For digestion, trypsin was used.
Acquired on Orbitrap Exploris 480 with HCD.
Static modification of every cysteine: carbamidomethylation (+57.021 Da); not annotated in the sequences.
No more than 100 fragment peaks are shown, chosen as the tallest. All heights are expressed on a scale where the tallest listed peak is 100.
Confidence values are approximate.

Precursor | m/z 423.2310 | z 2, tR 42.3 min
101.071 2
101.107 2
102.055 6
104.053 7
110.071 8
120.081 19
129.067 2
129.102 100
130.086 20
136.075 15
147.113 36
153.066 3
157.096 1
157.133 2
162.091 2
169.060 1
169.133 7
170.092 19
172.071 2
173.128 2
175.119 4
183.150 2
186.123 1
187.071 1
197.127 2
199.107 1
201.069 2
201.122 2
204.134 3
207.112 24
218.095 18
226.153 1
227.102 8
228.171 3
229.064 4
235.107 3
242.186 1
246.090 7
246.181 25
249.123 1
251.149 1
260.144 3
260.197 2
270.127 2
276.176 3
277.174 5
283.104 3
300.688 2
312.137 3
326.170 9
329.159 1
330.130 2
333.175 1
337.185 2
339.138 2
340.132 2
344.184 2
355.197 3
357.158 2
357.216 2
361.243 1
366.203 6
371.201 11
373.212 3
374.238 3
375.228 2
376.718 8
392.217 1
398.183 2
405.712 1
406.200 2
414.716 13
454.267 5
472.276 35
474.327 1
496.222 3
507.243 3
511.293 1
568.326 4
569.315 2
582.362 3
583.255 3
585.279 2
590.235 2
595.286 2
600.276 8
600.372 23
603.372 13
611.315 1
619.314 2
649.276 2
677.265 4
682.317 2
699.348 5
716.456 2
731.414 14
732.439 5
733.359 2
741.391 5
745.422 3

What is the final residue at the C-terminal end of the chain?
K, that is, lysine.

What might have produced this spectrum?
NMKPEVK (99%)

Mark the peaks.
129.10 (y1-H2O+), 147.11 (y1+), 472.28 (y4+), 246.18 (y2+), 600.37 (y5+), 130.09 (y1-NH3+), 218.10 (a2+), 731.41 (y6+), 414.72 (precursor-NH3++), 326.17 (internal PEV), 600.28 (b5+), 104.05 (imm(M)), 246.09 (b2+), 366.20 (y6++), 102.06 (imm(E)), 699.35 (b6+), 454.27 (y4-H2O+), 229.06 (b2-NH3+), 355.20 (internal KPE), 228.17 (y2-H2O+), 582.36 (y5-H2O+), 583.26 (b5-NH3+), 101.11 (imm(K)), 357.16 (b3-NH3+), 300.69 (y5++), 375.23 (y3+), 357.22 (y3-H2O+), 682.32 (b6-NH3+), 337.19 (internal KPE-H2O)